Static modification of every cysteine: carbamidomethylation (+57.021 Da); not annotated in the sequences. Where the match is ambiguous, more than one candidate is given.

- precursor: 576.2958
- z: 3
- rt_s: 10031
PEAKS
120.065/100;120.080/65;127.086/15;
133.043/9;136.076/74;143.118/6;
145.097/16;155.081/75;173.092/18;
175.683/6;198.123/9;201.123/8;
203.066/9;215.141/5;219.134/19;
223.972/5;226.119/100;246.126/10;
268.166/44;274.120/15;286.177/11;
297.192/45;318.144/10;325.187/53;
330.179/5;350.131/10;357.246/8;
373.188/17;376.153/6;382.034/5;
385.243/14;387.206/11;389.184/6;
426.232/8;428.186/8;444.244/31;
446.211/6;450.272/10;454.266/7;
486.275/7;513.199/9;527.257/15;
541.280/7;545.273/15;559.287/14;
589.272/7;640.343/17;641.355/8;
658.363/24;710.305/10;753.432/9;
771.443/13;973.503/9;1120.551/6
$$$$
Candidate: ATLVCLISDFYPGAVT
Estimated probability: 99%
Modified residues: only the fixed ones
Chemical formula: C79H123N17O24S
Monoisotopic mass: 1725.8648 Da
Matched intensity: 81%
Bonds covered: 10 of 15
Observed mass: 1725.866 Da
Cleavage: one end was not made by the enzyme
Peak assignments: 120.065 [y1] | 219.134 [y2] | 444.244 [y5] | 173.092 [b2] | 286.177 [b3] | 385.243 [b4] | 545.273 [b5] | 658.363 [b6] | 771.443 [b7] | 973.503 [b9] | 201.123 [y2-H2O] | 426.232 [y5-H2O] | 155.081 [b2-H2O] | 268.166 [b3-H2O] | 527.257 [b5-H2O] | 640.343 [b6-H2O] | 753.432 [b7-H2O] | 145.097 [a2] | 203.066 [int(SD)] | 215.141 [int(TL)] | 226.119 [int(PGA)] | 246.126 [int(CL-CO)] | 274.120 [int(CL)] | 318.144 [int(YPG)] | 325.187 [int(PGAV)] | 373.188 [int(LVC)] | 387.206 [int(CLI)] | 389.184 [int(YPGA)] | 486.275 [int(LVCL)] | 513.199 [int(SDFY)] | 120.080 [immonium F] | 133.043 [immonium C(cam)] | 136.076 [immonium Y]

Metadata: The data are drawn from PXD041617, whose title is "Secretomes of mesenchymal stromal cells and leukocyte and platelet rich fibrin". The biological source of the sample is Homo sapiens. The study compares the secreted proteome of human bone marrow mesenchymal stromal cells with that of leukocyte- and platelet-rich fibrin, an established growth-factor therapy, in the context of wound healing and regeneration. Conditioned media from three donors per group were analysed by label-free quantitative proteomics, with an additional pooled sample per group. Experimental condition: material: L-PRF conditioned medium; extract: conditioned medium, 3 kDa ultrafiltration. The protease here was trypsin. Fragment spectra were generated by HCD and measured on LTQ Orbitrap Elite.